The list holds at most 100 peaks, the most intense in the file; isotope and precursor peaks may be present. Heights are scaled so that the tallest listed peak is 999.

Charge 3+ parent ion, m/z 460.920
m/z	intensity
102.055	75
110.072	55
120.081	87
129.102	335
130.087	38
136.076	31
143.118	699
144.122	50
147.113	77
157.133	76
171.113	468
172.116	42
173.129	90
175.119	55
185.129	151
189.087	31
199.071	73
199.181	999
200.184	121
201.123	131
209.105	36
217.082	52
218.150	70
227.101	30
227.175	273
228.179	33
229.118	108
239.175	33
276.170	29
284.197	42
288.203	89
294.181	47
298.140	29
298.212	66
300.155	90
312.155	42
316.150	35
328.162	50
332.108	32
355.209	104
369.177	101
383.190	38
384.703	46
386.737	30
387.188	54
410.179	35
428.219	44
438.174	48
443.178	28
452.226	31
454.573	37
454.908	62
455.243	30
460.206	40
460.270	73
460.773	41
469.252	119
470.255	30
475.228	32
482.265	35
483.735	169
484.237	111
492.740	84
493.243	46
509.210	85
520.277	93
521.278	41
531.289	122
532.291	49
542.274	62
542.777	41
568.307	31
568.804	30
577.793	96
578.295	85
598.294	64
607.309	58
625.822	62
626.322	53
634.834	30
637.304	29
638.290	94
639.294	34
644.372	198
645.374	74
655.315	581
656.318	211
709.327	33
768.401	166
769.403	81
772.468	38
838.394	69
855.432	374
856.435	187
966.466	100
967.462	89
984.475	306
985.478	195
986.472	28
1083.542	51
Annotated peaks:
147.113 y1 +K
218.150 y2 +A
355.209 y3 +H
469.252 y4 +N
598.294 y5 +E
655.315 y6 +G
328.162 y6++
768.401 y7 +L
384.703 y7++
855.432 y8 +S
428.219 y8++
984.475 y9 +E
492.740 y9++
1083.542 y10 +V
542.274 y10++
577.793 y11++ +A
227.175 b2 +II
298.212 b3 +A
129.102 y1-H2O
130.087 y1-NH3
201.123 y2-NH3
452.226 y4-NH3
637.304 y6-H2O
638.290 y6-NH3
966.466 y9-H2O
483.735 y9-H2O++
625.822 y12-NH3++
199.181 a2
143.118 int. AV-CO
157.133 int. IA-CO
171.113 int. AV
185.129 int. IA
189.087 int. ES-CO
199.071 int. ES-H2O
209.105 int. HA
217.082 int. ES
229.118 int. VE
284.197 int. IAV
298.140 int. VES-H2O
300.155 int. AVE
316.150 int. VES
387.188 int. AVES
438.174 int. GENH
102.055 immonium E
110.072 immonium H
144.122 int. AV-CO 13C
172.116 int. AV 13C
200.184 a2 13C
228.179 b2 13C
470.255 y4 13C
484.237 y9-H2O++ 13C
493.243 y9++ 13C
542.777 y10++ 13C
578.295 y11++ 13C
626.322 y12-NH3++ 13C
639.294 y6-NH3 13C
656.318 y6 13C
769.403 y7 13C
856.435 y8 13C
967.462 y9-H2O 13C
985.478 y9 13C
Plausible peptides:
1. IIAVESLGENHAK | 0.99
Chemical formula: C60H101N17O20 | Theoretical neutral mass: 1379.7409 Da | Matched intensity: 79% | From protein: DNA-directed RNA polymerase subunit alpha (rpoA, Q2SU53) | Location: 10-22 | Organism: Burkholderia thailandensis | Stretches of unproven order: none

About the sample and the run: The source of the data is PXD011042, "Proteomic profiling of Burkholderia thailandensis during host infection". The study's record names Homo sapiens and Burkholderia thailandensis. Conditions of this sample: extract: total lysate (input); fraction: gel band 10. Proteins were digested with trypsin. The instrument used was Q Exactive.